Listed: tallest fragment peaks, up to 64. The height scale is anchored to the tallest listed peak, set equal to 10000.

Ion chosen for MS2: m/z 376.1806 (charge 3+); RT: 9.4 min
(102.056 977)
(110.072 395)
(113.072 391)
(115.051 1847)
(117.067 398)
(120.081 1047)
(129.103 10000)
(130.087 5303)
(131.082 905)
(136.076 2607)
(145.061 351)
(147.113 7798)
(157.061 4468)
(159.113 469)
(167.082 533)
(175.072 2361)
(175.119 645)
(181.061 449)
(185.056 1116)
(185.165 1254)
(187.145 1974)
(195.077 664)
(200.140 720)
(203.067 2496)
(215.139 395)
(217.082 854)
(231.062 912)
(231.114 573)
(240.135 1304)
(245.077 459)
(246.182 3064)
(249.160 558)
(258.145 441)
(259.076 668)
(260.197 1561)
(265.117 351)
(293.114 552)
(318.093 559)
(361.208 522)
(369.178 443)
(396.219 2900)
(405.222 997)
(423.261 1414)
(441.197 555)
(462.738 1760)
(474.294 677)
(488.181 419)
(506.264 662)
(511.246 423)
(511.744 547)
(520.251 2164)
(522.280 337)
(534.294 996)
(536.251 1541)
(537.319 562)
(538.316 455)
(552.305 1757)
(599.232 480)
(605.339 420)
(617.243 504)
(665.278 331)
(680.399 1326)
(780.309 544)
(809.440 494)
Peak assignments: immonium E at 102.06, y1-H2O at 129.10, y1-NH3 at 130.09, immonium Y at 136.08, y1 at 147.11, a2 at 175.07, b2-H2O at 185.06, b2 at 203.07, int. DE-CO at 217.08, int. DD at 231.06, int. EK-H2O at 240.14, int. DE at 245.08, int. EK at 258.15, y2 at 260.20, int. EY-CO at 265.12, int. EY at 293.11, b3 at 318.09, y6-H2O++ at 396.22, y6++ at 405.22, y3 at 423.26, y7++ at 462.74, y8-H2O++ at 511.25, y8-NH3++ at 511.74, y8++ at 520.25, y4-H2O at 534.29, y4 at 552.31, y5 at 680.40, y6 at 809.44
Likeliest peptide: SDDEKEYLK (secure)
Elemental formula: C48H75N11O20
Calculated mass: 1125.5190 Da
Share of listed intensity explained: 64%
Backbone bonds with an ion: 8 of 8
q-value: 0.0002
Protein match: ATP-dependent 6-phosphofructokinase (PF3D7_1128300, Q8II80)

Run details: The biological material was derived from Plasmodium falciparum 3D7. Recorded for this sample: strain: 3D7; material: gametocytes; extract: acid-extracted histones, in-gel digest. The peptides come from proteins digested with trypsin. Tandem mass spectra were obtained on Q Exactive Plus.